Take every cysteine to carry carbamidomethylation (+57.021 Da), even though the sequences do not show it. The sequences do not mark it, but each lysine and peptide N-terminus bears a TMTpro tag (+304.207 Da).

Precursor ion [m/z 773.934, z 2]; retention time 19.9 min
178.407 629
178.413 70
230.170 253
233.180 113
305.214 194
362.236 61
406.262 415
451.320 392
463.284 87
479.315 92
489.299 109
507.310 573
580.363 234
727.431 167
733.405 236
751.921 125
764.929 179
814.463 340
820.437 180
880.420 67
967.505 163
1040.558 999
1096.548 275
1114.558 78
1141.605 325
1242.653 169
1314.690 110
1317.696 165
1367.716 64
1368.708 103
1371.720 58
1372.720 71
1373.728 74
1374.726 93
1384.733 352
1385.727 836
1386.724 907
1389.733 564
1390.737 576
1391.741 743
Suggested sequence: TTPESFEK
Confidence: 99%
Elemental formula: C57[13C]14H113N11[15N]4O22; Theoretical neutral mass: 1545.8536 Da; Cleavages seen: 6 of 7; Protein match: A-kinase anchor protein 12 (AKAP12, Q02952); Position in protein: 1115-1122; Organism: Homo sapiens; Neutral mass: 1545.853 Da; Cleavage: one end was not made by the enzyme
Annotated peaks:
178.407 629 ?
178.413 70 ?
230.170 253 ?
233.180 113 ?
305.214 194 intact tag
362.236 61 ?
406.262 415 b1
451.320 392 y1
463.284 87 ?
479.315 92 a2
489.299 109 b2-H2O
507.310 573 b2
580.363 234 y2
727.431 167 y3
733.405 236 b4
751.921 125 ?
764.929 179 precursor-H2O²⁺
814.463 340 y4
820.437 180 b5
880.420 67 ?
967.505 163 b6
1040.558 999 y6
1096.548 275 b7
1114.558 78 ?
1141.605 325 y7
1242.653 169 ?
1314.690 110 ?
1317.696 165 ?
1367.716 64 ?
1368.708 103 ?
1371.720 58 ?
1372.720 71 ?
1373.728 74 ?
1374.726 93 ?
1384.733 352 ?
1385.727 836 ?
1386.724 907 ?
1389.733 564 ?
1390.737 576 ?
1391.741 743 ?

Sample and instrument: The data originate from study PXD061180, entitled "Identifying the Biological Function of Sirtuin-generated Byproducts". Sample origin: Homo sapiens. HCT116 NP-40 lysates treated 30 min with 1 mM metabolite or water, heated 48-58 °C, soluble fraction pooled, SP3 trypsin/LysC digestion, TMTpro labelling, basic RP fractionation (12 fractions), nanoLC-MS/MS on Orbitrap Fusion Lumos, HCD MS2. The sample: strain: HCT116; material: cell lysate; extract: soluble fraction after 48-58 °C heat gradient; multiplexed treatments: water control, O-acetyl-ADP-ribose, ADP-ribose, nicotinamide, NAD, AMP (1 mM each). Proteins were digested with trypsin. Setup: Orbitrap Fusion Lumos, HCD.